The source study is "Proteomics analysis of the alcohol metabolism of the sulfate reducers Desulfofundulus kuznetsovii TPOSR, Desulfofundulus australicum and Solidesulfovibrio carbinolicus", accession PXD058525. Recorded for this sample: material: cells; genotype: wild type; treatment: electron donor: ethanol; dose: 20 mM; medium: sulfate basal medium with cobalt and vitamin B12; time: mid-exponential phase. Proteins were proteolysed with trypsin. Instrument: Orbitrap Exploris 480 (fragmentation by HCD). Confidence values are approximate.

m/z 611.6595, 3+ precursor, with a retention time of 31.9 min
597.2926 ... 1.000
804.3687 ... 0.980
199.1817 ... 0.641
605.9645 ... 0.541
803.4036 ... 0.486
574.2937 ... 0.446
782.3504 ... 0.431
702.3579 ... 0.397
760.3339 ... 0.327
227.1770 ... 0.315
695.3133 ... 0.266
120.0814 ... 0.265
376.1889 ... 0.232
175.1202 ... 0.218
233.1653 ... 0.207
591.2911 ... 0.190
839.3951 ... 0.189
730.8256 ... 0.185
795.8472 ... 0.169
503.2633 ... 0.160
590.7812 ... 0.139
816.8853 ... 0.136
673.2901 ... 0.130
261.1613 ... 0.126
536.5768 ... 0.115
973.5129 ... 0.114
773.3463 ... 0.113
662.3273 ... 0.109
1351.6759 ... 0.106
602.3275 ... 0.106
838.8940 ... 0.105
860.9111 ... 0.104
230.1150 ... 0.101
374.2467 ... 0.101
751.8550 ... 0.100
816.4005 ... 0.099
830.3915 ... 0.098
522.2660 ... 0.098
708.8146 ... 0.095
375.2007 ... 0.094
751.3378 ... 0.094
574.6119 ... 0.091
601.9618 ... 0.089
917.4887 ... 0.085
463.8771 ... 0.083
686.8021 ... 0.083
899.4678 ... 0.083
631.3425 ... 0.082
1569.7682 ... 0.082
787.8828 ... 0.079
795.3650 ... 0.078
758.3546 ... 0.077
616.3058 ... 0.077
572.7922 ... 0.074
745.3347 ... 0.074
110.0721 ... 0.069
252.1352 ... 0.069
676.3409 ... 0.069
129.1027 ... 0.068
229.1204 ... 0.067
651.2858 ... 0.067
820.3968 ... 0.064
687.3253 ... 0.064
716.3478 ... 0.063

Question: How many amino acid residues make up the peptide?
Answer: 18 residues long.

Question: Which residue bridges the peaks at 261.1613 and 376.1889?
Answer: The difference is 115.0276, which corresponds to aspartate (D), residue mass 115.0269.

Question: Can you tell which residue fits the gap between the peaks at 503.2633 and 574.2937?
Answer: The two peaks differ by 71.0304; this matches alanine (A), residue mass 71.0371.

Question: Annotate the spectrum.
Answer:
803.40  y7
574.29  y5
702.36  y6
120.08  imm(F)
376.19  b3
175.12  y1
233.17  a2
503.26  y4
261.16  b2
973.51  y9
230.12  internal AGT
375.20  y3
917.49  b10
899.47  b10-H2O
631.34  b6
252.14  y4^2

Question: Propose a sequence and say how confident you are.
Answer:
1. LFDLAAAGTGLTQAQAER - near certain

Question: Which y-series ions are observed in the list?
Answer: y1, y3, y4, y5, y6, y7 and y9.

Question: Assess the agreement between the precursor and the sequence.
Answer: The calculated m/z is 611.6549, so the error is +7.5 ppm.